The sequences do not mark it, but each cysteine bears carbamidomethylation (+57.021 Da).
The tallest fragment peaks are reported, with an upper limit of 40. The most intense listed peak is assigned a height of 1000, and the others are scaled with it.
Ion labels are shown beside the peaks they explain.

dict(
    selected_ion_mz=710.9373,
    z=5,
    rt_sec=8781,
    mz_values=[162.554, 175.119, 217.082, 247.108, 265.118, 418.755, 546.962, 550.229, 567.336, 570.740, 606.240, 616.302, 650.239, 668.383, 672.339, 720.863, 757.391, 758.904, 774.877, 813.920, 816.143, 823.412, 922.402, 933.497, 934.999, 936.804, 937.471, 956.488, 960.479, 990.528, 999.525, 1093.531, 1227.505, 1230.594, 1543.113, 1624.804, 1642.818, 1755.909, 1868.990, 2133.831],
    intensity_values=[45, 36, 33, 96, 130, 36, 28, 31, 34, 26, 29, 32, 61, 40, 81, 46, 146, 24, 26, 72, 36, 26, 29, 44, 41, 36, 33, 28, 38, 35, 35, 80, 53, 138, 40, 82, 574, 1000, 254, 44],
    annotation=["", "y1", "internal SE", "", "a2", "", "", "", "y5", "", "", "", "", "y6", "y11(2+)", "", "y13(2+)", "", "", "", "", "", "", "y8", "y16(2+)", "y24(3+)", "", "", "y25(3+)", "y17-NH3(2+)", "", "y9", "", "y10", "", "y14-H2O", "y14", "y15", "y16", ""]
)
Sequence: EYYSEADASHCIQQILEAVLHCHQTGVVHR
Posterior probability: 90%
PTMs: only the fixed ones | Formula: C152H232N46O49S2 | Precursor mass error: -0.5 ppm | Share of listed intensity explained: 76% | Bond coverage: 13 of 29 | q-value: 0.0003

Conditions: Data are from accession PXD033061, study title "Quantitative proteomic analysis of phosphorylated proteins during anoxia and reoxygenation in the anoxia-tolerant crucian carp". The sample originates from Carassius carassius. Sample details: material: brain; extract: phosphopeptides (TiO2 enrichment). The proteins were cleaved with trypsin. Instrument: Q Exactive.